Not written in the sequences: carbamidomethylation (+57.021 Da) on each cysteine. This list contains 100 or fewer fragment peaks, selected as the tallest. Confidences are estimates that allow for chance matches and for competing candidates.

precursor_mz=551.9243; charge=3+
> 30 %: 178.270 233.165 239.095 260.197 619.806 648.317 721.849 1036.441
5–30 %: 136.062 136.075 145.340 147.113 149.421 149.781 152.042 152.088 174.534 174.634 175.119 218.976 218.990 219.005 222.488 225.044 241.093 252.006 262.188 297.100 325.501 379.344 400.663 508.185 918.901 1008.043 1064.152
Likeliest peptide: unidentified

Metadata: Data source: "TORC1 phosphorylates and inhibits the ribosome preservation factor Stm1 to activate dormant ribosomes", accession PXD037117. Species in the dataset: Saccharomyces cerevisiae and Homo sapiens. Experimental condition: extract: phosphopeptides (Fe(III)-IMAC enrichment). Data acquired on Orbitrap Fusion Lumos.